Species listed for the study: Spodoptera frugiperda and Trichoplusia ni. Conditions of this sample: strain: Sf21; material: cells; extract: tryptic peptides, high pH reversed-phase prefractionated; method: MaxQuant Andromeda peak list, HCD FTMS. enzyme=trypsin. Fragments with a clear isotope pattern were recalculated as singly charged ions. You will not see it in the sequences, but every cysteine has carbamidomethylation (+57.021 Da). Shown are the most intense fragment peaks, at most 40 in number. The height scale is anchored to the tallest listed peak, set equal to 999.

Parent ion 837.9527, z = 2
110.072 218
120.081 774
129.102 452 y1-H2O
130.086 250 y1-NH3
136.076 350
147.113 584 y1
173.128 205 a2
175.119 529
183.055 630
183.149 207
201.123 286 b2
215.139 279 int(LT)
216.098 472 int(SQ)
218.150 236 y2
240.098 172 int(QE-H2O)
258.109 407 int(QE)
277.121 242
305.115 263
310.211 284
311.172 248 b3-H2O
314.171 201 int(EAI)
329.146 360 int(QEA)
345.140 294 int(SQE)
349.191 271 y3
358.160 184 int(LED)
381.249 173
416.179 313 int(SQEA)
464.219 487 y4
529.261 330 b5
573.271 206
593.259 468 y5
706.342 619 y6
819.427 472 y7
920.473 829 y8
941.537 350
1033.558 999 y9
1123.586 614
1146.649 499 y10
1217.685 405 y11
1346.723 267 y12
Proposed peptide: LSQEAILTILEDMAK - confident, 99%
PTMs: none
Chemical formula: C73H127N17O25S
Share of listed intensity explained: 69%
Backbone bonds with an ion: 13 of 14
Neutral mass: 1673.891 Da
Residues the ladder does not order: L1-S2